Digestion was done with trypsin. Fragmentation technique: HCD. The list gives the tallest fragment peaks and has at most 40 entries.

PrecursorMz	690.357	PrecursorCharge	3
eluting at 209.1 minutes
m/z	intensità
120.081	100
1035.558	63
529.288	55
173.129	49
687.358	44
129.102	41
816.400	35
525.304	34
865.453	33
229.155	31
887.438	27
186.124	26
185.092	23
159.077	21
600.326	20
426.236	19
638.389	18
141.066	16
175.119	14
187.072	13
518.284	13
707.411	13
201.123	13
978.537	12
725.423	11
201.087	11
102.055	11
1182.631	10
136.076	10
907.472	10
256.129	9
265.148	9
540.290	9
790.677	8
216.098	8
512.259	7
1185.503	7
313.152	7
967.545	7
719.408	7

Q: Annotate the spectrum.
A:
- 175.119: y1 +R
- 529.288: y4 +PAW
- 265.148: y4^2
- 600.326: y5 +A
- 687.358: y6 +S
- 816.400: y7 +E
- 887.438: y8 +A
- 907.472: y17^2
- 185.092: b2 +(ac)-AA
- 256.129: b3 +A
- 313.152: b4 +G
- 540.290: b6 +AR
- 865.453: b9 +PVE
- 978.537: b10 +L
- 1035.558: b11 +G
- 518.284: b11^2
- 1182.631: b12 +F
- 512.259: y4-NH3
- 141.066: int SA-H2O
- 159.077: int SA
- 201.087: int AE
- 102.055: E immonium
- 120.081: F immonium

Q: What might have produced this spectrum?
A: (ac)-AAAGARPVELGFAESAPAWR, 99%

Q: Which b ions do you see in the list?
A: b2, b3, b4, b6, b9, b10, b11 and b12.

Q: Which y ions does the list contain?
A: y1, y4, y5, y6, y7, y8 and y17.